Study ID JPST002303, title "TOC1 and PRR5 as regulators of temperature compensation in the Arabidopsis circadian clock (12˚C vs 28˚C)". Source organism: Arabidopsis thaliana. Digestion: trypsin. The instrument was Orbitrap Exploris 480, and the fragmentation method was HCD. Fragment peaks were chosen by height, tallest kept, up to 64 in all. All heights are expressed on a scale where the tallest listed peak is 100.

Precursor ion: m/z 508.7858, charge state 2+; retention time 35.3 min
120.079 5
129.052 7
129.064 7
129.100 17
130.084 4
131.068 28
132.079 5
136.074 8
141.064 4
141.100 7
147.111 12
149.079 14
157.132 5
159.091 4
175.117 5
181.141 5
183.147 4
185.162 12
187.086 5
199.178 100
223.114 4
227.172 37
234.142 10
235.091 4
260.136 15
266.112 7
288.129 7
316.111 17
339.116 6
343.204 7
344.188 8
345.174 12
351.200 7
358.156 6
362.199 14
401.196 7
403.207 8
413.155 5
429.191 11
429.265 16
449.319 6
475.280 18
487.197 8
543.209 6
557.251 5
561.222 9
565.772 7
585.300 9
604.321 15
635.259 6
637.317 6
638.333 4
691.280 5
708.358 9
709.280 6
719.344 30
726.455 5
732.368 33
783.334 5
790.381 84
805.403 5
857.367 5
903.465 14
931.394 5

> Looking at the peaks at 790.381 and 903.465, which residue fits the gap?
The gap comes to 113.084. The residue that fits is leucine or isoleucine (L/I), residue mass 113.084.

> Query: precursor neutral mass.
By the relation M = (m/z − 1.00728) × 2, M is 1015.557 Da.

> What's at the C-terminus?
Lysine (K).

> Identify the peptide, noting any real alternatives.
1) LLAN[Deamidated]ELQSK | 99%

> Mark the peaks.
- a2, 199.18
- y7, 790.38
- b2, 227.17
- y6, 719.34
- y4, 475.28
- y1-H2O, 129.10
- internal AN[Deamidated]E, 316.11
- y5, 604.32
- y3, 362.20
- y8, 903.47
- y1, 147.11
- y3-NH3, 345.17
- internal LAN[Deamidated]E, 429.19
- y2, 234.14
- y3-H2O, 344.19
- internal N[Deamidated]EL, 358.16
- y1-NH3, 130.08
- b6-NH3, 638.33